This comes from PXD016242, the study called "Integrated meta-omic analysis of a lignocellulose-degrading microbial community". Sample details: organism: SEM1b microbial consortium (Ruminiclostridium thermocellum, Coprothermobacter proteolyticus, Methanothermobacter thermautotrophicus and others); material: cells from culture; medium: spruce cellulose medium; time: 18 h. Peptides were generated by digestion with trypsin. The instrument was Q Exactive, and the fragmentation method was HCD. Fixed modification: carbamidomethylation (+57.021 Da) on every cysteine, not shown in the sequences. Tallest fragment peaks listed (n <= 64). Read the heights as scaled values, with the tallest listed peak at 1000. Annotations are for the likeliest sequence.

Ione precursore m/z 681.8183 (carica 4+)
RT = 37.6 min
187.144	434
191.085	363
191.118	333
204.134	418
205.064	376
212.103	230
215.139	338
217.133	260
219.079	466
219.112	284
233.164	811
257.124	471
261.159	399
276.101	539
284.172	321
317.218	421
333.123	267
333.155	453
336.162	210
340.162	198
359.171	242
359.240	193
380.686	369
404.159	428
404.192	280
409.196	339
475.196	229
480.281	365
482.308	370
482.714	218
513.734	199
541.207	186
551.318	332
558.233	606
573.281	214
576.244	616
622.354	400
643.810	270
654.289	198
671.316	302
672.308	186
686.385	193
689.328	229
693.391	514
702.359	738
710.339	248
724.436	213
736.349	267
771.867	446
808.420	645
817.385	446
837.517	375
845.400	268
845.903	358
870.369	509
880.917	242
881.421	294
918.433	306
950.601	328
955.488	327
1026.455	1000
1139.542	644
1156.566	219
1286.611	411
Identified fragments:
  284.172 y(2)
  573.281 y(5)
  710.339 y(6)
  870.369 y(7)
  1026.455 y(9)
  513.734 y(9)²⁺
  1139.542 y(10)
  1286.611 y(11)
  643.810 y(11)²⁺
  736.349 y(13)²⁺
  771.867 y(14)²⁺
  845.400 y(15)²⁺
  880.917 y(16)²⁺
  219.079 b(2)
  333.123 b(3)
  404.159 b(4)
  475.196 b(5)
  576.244 b(6)
  689.328 b(7)
  817.385 b(9)
  340.162 b(4)-CH4SO
  558.233 b(6)-H2O
  671.316 b(7)-H2O
  191.085 a(2)
  257.124 int. ANA
  276.101 int. AGM[Oxidation]
  333.155 int. FAN
  404.192 int. AFAN
  845.903 y(15)²⁺+i
  881.421 y(16)²⁺+i
Interpretation: M[Oxidation]ANAATIAGM[Oxidation]AFANAFLGVCHSMAHK
Confidence: secure, 99%
Calculated monoisotopic mass: 2723.2441 Da | Precursor mass error: +0.0 ppm | Neutral mass: 2723.244 Da | Residues whose order the peaks leave open: M1-A2, A8-G9, N14-A15, G18-V19, S22-A24, H25-K26